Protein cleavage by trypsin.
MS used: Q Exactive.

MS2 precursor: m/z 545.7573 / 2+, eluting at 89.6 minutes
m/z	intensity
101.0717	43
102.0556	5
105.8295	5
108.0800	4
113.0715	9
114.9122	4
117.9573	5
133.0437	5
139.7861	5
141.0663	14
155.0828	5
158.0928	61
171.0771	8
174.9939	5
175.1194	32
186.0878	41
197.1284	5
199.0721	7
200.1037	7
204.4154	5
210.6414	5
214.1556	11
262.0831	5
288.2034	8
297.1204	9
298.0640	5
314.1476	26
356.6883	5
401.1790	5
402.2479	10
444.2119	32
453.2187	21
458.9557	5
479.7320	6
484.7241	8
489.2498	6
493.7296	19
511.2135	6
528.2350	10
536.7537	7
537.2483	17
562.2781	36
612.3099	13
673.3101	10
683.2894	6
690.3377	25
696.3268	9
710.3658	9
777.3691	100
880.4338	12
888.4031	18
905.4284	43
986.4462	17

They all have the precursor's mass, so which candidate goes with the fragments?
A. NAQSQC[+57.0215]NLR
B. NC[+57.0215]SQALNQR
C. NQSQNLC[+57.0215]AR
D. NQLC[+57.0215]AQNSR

Pick A, NAQSQC[+57.0215]NLR. The b and y ions that match come to 11 for A, 1 for B, 1 for C and 1 for D.

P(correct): 0.99
Fragment annotation:
- 101.0717: imm. Q
- 133.0437: imm. C(cam)
- 158.0928: a2
- 175.1194: y1
- 186.0878: b2
- 200.1037: AQ internal
- 288.2034: y2
- 297.1204: b3-NH3
- 314.1476: b3
- 401.1790: b4
- 402.2479: y3
- 444.2119: y7-H2O^2
- 453.2187: y7^2
- 479.7320: y8-H2O^2
- 536.7537: precursor-H2O^2
- 537.2483: precursor-NH3^2
- 562.2781: y4
- 673.3101: y5-NH3
- 690.3377: y5
- 777.3691: y6
- 888.4031: y7-NH3
- 905.4284: y7